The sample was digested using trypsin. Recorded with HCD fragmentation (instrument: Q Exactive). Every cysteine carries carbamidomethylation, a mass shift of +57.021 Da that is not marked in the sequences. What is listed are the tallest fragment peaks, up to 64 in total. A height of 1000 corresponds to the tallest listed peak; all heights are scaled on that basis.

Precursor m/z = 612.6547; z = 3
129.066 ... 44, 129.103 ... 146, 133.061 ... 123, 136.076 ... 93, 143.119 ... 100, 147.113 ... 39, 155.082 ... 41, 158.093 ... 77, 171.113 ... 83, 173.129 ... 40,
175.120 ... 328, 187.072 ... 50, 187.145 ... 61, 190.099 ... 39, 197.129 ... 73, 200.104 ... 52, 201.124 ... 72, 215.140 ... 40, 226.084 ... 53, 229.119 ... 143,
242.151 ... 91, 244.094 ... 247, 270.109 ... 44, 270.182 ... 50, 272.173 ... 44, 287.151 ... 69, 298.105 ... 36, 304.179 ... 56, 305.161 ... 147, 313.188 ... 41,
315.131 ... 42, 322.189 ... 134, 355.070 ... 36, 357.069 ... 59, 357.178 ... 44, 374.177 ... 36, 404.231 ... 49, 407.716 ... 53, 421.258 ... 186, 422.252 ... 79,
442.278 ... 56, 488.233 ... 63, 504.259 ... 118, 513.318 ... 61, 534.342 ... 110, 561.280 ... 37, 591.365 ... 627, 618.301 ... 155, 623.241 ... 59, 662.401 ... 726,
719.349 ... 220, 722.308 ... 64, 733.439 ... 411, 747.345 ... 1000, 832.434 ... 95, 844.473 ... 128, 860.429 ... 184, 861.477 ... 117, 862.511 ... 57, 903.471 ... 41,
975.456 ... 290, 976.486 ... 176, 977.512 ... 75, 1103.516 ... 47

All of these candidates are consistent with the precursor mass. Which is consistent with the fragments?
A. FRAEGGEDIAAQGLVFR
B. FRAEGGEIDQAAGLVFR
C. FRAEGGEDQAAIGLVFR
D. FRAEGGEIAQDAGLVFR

Best fit: B

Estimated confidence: very high
Fragment annotation: 175.12: y1, 322.19: y2, 421.26: y3, 534.34: y4, 591.37: y5, 662.40: y6, 733.44: y7, 304.18: b2, 504.26: b4, 561.28: b5, 618.30: b6, 747.35: b7, 374.18: b7++, 860.43: b8, 975.46: b9, 488.23: b9++, 1103.52: b10, 158.09: y1-NH3, 305.16: y2-NH3, 404.23: y3-NH3, 844.47: y8-NH3, 287.15: b2-NH3, 719.35: a7, 832.43: a8, 129.07: internal-AG, 143.12: internal-GL-CO, 171.11: internal-GL, 187.07: internal-EG, 200.10: internal-QA, 201.12: internal-ID-CO, 229.12: internal-ID, 242.15: internal-AGL, 244.09: internal-DQ, 270.18: internal-GLV, 313.19: internal-AAGL, 315.13: internal-DQA, 357.18: internal-IDQ